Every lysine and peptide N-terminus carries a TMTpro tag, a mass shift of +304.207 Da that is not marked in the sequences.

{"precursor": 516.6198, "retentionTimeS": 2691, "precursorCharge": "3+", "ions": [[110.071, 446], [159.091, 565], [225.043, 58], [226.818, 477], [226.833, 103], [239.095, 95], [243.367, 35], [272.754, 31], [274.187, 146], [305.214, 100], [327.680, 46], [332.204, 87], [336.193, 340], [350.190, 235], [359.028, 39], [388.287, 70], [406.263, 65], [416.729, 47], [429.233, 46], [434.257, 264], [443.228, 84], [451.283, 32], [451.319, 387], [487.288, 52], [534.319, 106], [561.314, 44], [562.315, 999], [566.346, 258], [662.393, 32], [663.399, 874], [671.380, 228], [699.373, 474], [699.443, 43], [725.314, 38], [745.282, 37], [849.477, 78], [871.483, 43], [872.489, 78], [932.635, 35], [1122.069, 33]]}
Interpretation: EQHWPDK
Estimated confidence: 0.99
Lower-ranked matches: none in contention
Error: -0.9 ppm; Neutral mass: 1546.838 Da; Residues whose order the peaks leave open: none
Identified fragments:
110.071 → immonium H
159.091 → immonium W
305.214 → cleaved tag
332.204 → y3²⁺
350.190 → b3²⁺
406.263 → a1
416.729 → y4-NH3²⁺
434.257 → b1
443.228 → b4²⁺
451.319 → y1
534.319 → a2
562.315 → b2
566.346 → y2
663.399 → y3
671.380 → a3
699.373 → b3
849.477 → y4

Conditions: Proteins were proteolysed with trypsin. Source instrument: Orbitrap Fusion Lumos.